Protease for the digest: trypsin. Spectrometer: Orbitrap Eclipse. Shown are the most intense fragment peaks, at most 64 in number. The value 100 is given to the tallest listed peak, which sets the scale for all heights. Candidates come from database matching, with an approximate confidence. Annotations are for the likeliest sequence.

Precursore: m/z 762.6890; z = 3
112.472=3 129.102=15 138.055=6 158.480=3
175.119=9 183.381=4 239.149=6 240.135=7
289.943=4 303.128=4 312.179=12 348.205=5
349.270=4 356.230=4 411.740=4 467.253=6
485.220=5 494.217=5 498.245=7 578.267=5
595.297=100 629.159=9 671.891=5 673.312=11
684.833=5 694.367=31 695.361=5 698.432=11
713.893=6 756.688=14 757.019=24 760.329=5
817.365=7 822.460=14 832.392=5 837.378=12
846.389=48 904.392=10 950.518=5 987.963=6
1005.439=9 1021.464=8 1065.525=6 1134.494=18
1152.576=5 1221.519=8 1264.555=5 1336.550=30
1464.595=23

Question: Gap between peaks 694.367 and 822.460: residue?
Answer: Difference 128.093, in line with lysine (K) (residue mass 128.095).

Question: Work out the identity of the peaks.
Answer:
- y1, 175.12
- y2, 312.18
- y4, 498.25
- y5, 595.30
- y6, 694.37
- y7, 822.46
- y7++, 411.74
- y8, 950.52
- y10, 1152.58
- b6, 673.31
- b8, 817.37
- b9, 904.39
- b10, 1005.44
- b11, 1134.49
- b12, 1221.52
- b13, 1336.55
- b14, 1464.60
- b16++, 846.39
- b19++, 987.96
- y5-NH3, 578.27
- y8-NH3++, 467.25
- b2-NH3, 239.15
- b10-H2O++, 494.22
- b16-H2O++, 837.38
- precursor-H2O+++, 756.69
- precursor-NH3+++, 757.02
- internal QKV, 356.23

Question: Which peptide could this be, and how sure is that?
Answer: RVC[Carbamidomethyl]EGASGSTESDQKVPGEHR, confident

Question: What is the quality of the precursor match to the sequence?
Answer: Error -0.1 ppm vs. calculated m/z 762.6891.

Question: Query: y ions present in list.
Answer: y1, y2, y4, y5, y6, y7, y8 and y10.

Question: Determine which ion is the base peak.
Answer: The peak at m/z 595.297 is y5: the last 5 residues (PGEHR), charge 1+.

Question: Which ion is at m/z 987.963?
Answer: The ion b19++ accounts for m/z 987.963: the first 19 residues (RVCEGASGSTESDQKVPGE), charge 2+.